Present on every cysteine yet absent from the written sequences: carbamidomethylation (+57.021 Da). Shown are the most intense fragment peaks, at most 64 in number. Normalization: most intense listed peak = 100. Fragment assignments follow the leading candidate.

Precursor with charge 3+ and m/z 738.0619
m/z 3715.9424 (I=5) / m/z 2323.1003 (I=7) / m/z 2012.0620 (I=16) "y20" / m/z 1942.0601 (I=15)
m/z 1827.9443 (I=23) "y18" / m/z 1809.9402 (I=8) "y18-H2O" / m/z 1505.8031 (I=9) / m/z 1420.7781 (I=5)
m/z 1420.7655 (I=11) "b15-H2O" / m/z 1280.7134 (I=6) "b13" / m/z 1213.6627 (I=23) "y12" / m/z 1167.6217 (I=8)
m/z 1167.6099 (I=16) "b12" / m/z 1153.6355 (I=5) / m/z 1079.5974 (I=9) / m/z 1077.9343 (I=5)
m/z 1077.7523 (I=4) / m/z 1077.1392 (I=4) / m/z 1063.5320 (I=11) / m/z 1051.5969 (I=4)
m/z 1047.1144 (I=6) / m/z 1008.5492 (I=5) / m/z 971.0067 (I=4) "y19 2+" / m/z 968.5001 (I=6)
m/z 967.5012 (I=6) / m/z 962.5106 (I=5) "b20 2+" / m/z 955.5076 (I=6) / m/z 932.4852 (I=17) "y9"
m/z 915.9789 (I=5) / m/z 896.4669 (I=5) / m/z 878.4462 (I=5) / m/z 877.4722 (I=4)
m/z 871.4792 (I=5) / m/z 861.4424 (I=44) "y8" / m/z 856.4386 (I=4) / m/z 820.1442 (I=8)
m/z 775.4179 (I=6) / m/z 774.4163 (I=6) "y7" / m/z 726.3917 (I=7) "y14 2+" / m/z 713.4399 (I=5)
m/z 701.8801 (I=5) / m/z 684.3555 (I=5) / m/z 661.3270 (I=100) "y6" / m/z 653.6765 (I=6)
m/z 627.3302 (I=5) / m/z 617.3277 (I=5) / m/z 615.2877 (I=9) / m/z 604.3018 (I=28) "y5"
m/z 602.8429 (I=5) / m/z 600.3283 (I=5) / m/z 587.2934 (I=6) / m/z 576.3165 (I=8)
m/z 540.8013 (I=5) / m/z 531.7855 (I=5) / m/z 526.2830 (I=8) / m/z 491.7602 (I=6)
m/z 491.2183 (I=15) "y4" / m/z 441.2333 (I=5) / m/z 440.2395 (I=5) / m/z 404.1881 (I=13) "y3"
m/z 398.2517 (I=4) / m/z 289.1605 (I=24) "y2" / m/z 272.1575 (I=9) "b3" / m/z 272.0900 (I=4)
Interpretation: SLALGTFAHTPALASLGLSN(+0.98)NR (prob. 98%)
Theoretical neutral mass: 2211.1648 Da | Precursor mass error: -0.4 ppm | Share of listed intensity explained: 58% | Cleavages seen: 14 of 21 | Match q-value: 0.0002 | Protein match: Insulin-like growth factor-binding protein complex acid labile subunit (IGFALS, P35858) | Residues: 136-157

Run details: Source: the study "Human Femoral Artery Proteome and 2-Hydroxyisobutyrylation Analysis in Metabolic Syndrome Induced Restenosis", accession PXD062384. Sample organism: Homo sapiens. The proteins had been digested by trypsin. The instrument was timsTOF Pro. Multiply charged fragments may be listed at their singly charged m/z, since the data were charge-deconvoluted.